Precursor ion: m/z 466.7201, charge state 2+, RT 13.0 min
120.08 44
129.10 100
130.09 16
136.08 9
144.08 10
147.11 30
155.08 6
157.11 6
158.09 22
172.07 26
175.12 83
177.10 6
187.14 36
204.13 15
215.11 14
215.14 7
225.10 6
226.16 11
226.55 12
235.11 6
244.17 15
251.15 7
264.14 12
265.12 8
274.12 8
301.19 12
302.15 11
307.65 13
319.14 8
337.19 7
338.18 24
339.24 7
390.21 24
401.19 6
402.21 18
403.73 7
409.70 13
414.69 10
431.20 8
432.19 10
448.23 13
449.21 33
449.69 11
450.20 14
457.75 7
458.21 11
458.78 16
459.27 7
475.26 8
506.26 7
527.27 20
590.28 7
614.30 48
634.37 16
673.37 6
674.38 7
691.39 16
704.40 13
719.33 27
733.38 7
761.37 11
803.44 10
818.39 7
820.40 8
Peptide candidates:
1. NGFSHSQR | high, 99%
Chemical formula: C38H57N15O13 | Mass error: -0.4 ppm | Explained intensity: 35% | Backbone bonds with an ion: 6 of 7 | From protein: HD-GYP domain-containing protein (Ferpe_0945, H9UC12) | Organism: Fervidobacterium pennivorans | Order taken from the database: S6-Q7
Peak assignments:
175.12,y1
614.30,y5
120.08,imm F
172.07,b2
390.21,y3
158.09,y1-NH3
527.27,y4
307.65,y5²⁺
409.70,y7²⁺
264.14,y4²⁺
458.21,parent-NH3²⁺
761.37,y6
144.08,a2
319.14,b3
818.39,y7
157.11,y1-H2O

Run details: The sample analysed here came from Fervidobacterium pennivorans DSM 9078. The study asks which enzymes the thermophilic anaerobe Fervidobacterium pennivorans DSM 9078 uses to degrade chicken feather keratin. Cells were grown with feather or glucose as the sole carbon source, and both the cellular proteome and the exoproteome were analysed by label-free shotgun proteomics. Digestion was done with trypsin. Measured on Orbitrap Exploris 480.